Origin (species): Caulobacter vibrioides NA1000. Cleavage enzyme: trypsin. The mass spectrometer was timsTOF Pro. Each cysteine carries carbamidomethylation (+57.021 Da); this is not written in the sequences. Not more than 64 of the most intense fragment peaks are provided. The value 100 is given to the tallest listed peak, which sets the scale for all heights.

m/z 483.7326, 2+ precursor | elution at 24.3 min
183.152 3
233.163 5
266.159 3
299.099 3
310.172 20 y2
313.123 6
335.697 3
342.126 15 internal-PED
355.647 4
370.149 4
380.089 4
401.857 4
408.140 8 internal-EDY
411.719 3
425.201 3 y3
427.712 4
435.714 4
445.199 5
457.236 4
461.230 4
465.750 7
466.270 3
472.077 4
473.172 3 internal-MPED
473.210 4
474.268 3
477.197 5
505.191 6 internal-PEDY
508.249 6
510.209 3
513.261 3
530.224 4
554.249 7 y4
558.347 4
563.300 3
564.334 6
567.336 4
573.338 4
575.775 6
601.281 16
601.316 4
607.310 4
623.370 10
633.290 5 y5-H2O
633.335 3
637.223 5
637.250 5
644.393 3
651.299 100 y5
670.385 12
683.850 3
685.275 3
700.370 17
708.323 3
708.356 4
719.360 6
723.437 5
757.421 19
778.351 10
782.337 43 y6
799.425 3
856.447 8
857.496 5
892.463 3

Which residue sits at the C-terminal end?
That is lysine (K).

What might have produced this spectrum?
ALMPEDYK - confident, 98%